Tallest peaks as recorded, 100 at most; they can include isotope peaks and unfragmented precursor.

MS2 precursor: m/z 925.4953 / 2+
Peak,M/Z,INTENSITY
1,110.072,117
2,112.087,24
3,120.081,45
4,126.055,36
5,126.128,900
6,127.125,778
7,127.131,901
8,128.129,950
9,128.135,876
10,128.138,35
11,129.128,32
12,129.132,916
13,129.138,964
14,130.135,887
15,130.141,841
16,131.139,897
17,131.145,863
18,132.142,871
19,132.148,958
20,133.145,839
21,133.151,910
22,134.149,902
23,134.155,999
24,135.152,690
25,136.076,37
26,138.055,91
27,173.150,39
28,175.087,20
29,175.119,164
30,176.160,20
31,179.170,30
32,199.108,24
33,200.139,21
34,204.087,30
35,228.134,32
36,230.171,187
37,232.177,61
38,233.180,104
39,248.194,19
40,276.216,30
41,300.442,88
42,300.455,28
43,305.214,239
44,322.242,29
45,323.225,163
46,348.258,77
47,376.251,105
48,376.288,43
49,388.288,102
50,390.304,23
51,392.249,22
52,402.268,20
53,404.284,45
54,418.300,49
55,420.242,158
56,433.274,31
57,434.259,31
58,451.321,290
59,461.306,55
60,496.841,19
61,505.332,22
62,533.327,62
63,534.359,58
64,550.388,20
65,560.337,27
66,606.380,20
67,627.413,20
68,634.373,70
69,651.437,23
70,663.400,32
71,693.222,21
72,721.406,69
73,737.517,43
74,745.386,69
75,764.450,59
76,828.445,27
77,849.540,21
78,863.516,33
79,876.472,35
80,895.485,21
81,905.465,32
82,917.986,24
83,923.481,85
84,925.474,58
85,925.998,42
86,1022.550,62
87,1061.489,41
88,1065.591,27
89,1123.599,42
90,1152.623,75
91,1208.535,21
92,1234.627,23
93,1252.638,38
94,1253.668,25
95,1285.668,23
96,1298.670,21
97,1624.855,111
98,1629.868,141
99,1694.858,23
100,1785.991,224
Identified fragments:
126.128  reporter
127.125  reporter
127.131  reporter
128.129  reporter
128.135  reporter
128.138  reporter
129.128  reporter
129.132  reporter
129.138  reporter
130.135  reporter
130.141  reporter
131.139  reporter
131.145  reporter
132.142  reporter
132.148  reporter
133.145  reporter
133.151  reporter
134.149  reporter
134.155  reporter
135.152  reporter
305.214  intact tag
392.249  a1
420.242  b1
451.321  y1
505.332  a2
533.327  b2
534.359  y2-CH4SO
606.380  a3
634.373  b3
663.400  y3-CH4SO
721.406  b4
764.450  y4-CH4SO
828.445  y4
863.516  y5-CH4SO
895.485  a5
905.465  b5-H2O
923.481  b5
1022.550  b6
1065.591  y6-CH4SO
1123.599  b7
1152.623  y7-CH4SO
1234.627  b8-H2O
1252.638  b8
1253.668  y8-CH4SO
Top candidate: [+304.2071]-DLTSW[+15.9949]VTEM[+15.9949]K[+304.2071]
Conf.: 0.90
Monoisotopic mass: 1848.9788 Da
Mass error: -1.5 ppm
Explained intensity: 85%
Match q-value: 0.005
Protein's organism: Homo sapiens
Neutral mass: 1848.976 Da
Residues whose order the peaks leave open: none

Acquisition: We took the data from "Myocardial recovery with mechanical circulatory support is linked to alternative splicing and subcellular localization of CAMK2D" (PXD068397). The sample under study is from Homo sapiens. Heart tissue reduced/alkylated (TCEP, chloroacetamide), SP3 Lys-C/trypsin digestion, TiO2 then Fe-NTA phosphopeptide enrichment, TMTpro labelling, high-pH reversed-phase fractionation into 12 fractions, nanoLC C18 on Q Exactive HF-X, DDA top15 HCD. Digestion protease: trypsin. Mass spectrometer used: Q Exactive HF-X. Processing: isotope clusters collapsed and converted to charge 1; other peaks left as measured.